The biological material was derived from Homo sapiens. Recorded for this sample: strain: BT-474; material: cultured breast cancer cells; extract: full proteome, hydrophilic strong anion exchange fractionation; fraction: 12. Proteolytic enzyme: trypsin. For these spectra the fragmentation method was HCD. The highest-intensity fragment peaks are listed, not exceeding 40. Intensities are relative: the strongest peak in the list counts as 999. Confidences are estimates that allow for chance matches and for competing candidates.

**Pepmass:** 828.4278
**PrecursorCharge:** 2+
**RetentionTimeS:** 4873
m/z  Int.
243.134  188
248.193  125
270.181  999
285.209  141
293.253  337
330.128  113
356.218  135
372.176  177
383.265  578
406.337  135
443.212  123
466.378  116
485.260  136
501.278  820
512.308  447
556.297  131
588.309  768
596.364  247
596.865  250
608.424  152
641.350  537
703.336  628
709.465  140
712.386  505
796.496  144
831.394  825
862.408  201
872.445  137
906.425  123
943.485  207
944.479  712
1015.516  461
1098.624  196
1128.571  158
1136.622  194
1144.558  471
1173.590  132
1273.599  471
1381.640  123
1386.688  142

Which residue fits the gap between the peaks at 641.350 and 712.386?
For a gap of 71.036, the match is alanine (A), with residue mass 71.037.

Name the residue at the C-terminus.
Arginine, R.

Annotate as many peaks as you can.
- y4, 501.278
- y5 +S, 588.309
- y6 +D, 703.336
- y7 +Q, 831.394
- y8 +L, 944.479
- y9 +A, 1015.516
- y10 +E, 1144.558
- y11 +E, 1273.599
- y12 +L, 1386.688
- b2 +[Carbamyl]-LL, 270.181
- b3 +L, 383.265
- b4 +E, 512.308
- b5 +E, 641.350
- b6 +A, 712.386
- internal-LE, 243.134
- internal-EEA, 330.128
- internal-LLE, 356.218
- internal-LEE, 372.176
- internal-LEEA, 443.212
- internal-LLEE, 485.260

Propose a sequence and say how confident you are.
[Carbamyl]-LLLEEALQDSPQTR - 0.99

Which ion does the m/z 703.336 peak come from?
Identity of m/z 703.336: y6 - the last 6 residues (DSPQTR), charge 1+.

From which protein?
DCC-interacting protein 13-beta (APPL2, Q8NEU8), residues 7 to 20.